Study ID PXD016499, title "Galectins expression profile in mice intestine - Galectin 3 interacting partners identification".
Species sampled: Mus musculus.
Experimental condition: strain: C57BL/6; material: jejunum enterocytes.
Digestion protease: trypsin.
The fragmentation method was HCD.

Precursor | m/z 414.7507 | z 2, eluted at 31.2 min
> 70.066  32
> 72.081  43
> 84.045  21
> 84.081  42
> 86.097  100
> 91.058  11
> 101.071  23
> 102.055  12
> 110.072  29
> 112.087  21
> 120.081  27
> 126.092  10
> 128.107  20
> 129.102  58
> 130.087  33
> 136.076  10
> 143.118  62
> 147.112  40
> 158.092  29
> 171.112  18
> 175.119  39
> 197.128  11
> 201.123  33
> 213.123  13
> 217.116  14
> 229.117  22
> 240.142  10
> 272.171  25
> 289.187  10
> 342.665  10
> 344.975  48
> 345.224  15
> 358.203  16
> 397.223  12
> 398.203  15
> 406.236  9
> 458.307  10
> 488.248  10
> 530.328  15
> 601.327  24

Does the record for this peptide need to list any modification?
Nope.

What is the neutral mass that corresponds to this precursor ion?
827.487 Da. Working: subtract the proton mass 1.00728 from the m/z, then multiply by 2.

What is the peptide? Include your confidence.
GLQIQAAK, 95%

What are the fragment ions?
mz,ion
147.112,y1
289.187,y3
530.328,y5
171.112,b2
129.102,y1-H2O
130.087,y1-NH3
201.123,y2-NH3
143.118,a2
406.236,parent-NH3^2
84.045,Imm-Q-NH3
84.081,Imm-K-NH3
86.097,Imm-L/I
101.071,Imm-Q

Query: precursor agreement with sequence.
The m/z should be 414.7505 in theory, so the error is +0.4 ppm.